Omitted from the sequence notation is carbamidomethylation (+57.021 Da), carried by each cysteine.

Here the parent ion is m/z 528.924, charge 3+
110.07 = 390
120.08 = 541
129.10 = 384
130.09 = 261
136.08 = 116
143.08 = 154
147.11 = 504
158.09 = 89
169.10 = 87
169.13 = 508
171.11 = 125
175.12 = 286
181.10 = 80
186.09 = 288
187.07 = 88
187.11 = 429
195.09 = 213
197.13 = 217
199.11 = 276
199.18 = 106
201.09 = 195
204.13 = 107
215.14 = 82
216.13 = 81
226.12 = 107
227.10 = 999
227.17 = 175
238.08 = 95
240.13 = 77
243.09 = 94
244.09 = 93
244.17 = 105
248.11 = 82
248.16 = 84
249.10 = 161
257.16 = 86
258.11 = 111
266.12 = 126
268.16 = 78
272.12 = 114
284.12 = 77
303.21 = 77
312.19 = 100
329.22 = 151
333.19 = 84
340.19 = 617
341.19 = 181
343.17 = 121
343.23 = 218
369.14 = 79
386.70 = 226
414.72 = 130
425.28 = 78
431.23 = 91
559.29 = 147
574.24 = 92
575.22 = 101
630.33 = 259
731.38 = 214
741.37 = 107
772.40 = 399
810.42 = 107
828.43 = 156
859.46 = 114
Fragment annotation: H immonium at 110.07 | F immonium at 120.08 | y1-NH3 at 158.09 | y1 at 175.12 | b2-H2O at 248.11 | b2-NH3 at 249.10 | b2 at 266.12 | y7 2+ at 414.72 | y3 at 431.23 | y4 at 559.29 | y5 at 630.33 | y6 at 731.38 | y7-H2O at 810.42 | y7 at 828.43
Assignment: QHNETFPTAQQQR
Assignment confidence: 99%
Chemical formula: C66H101N23O23 | Calculated mass: 1583.7441 Da | Intensity explained: 23% | Cleavages seen: 7 of 12 | Protein match: V-SNARE coiled-coil homology domain-containing protein (vamp-7, Q95XH1) | Protein positions: 159-171

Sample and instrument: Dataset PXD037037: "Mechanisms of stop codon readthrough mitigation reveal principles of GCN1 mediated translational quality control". The study covers Caenorhabditis elegans and Homo sapiens. Proteolysis was carried out with trypsin. Acquisition details: instrument Q Exactive HF, fragmentation HCD.